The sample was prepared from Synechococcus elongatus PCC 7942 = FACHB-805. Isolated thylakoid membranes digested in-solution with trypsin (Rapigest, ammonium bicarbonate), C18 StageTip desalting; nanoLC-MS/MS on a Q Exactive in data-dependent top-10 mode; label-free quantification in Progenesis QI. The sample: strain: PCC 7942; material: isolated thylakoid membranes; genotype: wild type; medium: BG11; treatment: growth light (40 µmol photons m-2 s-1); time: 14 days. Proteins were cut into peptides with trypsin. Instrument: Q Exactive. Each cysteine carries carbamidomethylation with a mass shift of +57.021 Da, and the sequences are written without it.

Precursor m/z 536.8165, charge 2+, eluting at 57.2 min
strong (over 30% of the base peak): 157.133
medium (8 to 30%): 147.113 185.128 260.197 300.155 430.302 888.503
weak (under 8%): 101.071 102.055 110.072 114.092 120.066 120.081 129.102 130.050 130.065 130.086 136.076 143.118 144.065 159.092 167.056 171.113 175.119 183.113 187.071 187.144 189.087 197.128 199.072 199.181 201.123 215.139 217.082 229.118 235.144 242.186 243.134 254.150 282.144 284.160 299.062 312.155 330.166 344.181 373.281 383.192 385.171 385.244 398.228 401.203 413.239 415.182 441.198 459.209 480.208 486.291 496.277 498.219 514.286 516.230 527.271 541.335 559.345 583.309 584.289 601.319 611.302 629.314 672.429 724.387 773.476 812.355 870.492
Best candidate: AIDTLEGLLK
Conf.: 99%
Mods: none; Neutral mass: 1071.618 Da
Peak labels:
imm E	102.055
y(1)-H2O	129.102
y(1)-NH3	130.086
GL-CO internal	143.118
y(1)	147.113
a(2)	157.133
GL internal	171.113
b(2)	185.128
EG internal	187.071
TL-CO internal	187.144
DT-CO internal	189.087
TL-H2O internal	197.128
DT-H2O internal	199.072
ID-CO internal	201.123
TL internal	215.139
DT internal	217.082
ID internal	229.118
y(2)-H2O	242.186
LE internal	243.134
y(2)	260.197
b(3)-H2O	282.144
b(3)	300.155
IDT-H2O internal	312.155
IDT internal	330.166
TLE internal	344.181
y(3)	373.281
b(4)-H2O	383.192
b(4)	401.203
LEGL internal	413.239
y(4)	430.302
DTLE internal	459.209
a(5)	486.291
b(5)-H2O	496.277
b(5)	514.286
y(5)-H2O	541.335
y(5)	559.345
y(6)	672.429
y(7)	773.476
y(8)-H2O	870.492
y(8)	888.503